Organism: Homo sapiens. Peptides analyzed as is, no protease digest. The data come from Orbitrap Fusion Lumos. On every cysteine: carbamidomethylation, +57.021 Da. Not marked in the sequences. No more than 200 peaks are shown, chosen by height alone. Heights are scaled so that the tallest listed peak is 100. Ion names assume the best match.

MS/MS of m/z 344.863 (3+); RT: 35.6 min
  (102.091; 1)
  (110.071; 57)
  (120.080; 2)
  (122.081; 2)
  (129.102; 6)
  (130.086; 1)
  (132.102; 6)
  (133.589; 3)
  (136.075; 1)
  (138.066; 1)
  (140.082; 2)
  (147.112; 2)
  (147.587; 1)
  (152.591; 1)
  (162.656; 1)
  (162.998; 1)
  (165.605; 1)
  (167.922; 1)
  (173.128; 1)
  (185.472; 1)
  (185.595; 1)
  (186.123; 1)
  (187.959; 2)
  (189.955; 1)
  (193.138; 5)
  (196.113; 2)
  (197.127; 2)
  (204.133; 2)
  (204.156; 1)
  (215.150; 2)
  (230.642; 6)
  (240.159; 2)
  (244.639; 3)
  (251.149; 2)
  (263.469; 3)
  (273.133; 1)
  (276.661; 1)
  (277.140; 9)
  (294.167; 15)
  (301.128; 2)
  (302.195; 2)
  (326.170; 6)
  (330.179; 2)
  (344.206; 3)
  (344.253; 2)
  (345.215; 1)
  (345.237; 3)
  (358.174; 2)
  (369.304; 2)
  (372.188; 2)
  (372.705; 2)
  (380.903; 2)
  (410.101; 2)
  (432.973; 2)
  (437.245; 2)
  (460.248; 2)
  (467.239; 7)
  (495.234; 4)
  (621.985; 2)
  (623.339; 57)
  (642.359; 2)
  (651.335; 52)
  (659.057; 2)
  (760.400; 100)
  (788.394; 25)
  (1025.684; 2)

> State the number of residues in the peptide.
8 residues in total.

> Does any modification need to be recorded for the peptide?
No, none.

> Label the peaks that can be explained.
132.102: y1
642.359: y5
294.167: b2
147.587: b2++
196.113: b3++
244.639: b4++
651.335: b5
326.170: b5++
788.394: b6
277.140: b2-NH3
623.339: a5
760.400: a6
251.149: internal HL
273.133: internal YH-CO
301.128: internal YH
358.174: internal PPY
495.234: internal PPYH
110.071: imm(H)
136.075: imm(Y)

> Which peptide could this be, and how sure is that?
HRPPYHLL
Confidence in the match: 99%
Not ruled out: none in contention

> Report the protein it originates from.
Enhancer of mRNA-decapping protein 4 (EDC4, Q6P2E9), residues 859 to 866.